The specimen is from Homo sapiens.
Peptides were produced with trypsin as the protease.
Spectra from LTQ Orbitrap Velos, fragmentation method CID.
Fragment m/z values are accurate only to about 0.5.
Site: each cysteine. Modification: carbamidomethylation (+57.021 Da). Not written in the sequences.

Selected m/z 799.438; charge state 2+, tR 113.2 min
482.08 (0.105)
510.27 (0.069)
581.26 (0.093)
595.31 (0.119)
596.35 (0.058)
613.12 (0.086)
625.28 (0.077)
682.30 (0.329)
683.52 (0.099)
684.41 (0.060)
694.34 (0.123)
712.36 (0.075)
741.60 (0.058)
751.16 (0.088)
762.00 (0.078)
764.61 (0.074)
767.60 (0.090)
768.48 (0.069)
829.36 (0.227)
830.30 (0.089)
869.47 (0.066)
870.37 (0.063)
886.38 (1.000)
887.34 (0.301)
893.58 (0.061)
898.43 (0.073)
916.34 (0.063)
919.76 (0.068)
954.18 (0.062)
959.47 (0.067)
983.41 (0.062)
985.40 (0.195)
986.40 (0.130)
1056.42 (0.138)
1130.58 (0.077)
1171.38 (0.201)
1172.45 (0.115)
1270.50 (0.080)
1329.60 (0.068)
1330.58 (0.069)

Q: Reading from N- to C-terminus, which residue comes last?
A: K, lysine.

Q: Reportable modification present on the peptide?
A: Yes, report a heavy SILAC label on K15.

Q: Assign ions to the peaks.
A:
y8	886.38
y6	682.30
y8+i	887.34
y7	829.36
y11	1171.38
y9	985.40
y10	1056.42
y9+i	986.40
b7-H2O	694.34
b6-H2O	595.31
y11+i	1172.45
y7+i	830.30
b6	613.12
y12	1270.50
y5	625.28
b7	712.36
b9-H2O	898.43
b13+i	1330.58
y4	510.27
b13	1329.60
y8-NH3	869.47
b9	916.34
b6-H2O+i	596.35

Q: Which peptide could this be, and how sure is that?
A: LTIVDAVGFGDQINK[+8.0142] (high, 99%)

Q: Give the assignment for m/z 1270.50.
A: mz=1270.50; ion=y12; description=the last 12 residues (VDAVGFGDQINK), charge 1+

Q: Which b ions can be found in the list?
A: b6, b7, b9 and b13.

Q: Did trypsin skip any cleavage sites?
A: It has none.

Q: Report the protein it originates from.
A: Septin-8 (SEPTIN8, Q92599), residues 99 to 113.